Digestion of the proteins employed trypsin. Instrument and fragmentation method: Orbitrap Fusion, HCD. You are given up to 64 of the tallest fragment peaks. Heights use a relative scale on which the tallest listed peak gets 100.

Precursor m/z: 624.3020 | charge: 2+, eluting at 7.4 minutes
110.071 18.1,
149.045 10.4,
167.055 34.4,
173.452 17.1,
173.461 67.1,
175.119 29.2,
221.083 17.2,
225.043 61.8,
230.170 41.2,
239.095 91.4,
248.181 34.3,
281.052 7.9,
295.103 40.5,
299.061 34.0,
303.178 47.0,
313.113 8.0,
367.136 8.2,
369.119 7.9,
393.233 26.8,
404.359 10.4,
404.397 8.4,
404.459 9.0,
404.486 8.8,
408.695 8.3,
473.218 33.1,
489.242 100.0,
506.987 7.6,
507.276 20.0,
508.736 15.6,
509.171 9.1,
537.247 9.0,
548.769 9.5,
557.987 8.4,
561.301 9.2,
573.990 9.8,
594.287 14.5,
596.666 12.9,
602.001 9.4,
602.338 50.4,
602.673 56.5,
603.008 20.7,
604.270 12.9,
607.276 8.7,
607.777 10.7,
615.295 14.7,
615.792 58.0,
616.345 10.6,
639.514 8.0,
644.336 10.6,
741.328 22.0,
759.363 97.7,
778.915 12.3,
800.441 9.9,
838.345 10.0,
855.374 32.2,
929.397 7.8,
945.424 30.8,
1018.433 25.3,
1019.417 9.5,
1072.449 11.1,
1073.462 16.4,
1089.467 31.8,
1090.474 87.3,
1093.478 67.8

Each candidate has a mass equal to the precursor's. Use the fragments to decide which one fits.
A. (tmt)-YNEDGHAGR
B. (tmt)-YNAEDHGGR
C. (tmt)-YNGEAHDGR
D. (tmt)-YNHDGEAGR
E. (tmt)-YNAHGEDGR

Answer: D

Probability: 0.99
Ion assignments: 489.242 = y5; 759.363 = b4; 615.792 = parent-NH3^2+; 303.178 = y3; 230.170 = cleaved tag; 473.218 = b6^2+; 855.374 = y8; 945.424 = b6; 175.119 = y1; 393.233 = b1; 741.328 = y7; 507.276 = b2; 110.071 = imm. H; 508.736 = b7^2+; 615.295 = parent-H2O^2+; 604.270 = y6; 644.336 = b3; 616.345 = a3; 838.345 = y8-NH3; 537.247 = b8^2+; 408.695 = b5^2+; 367.136 = int NHD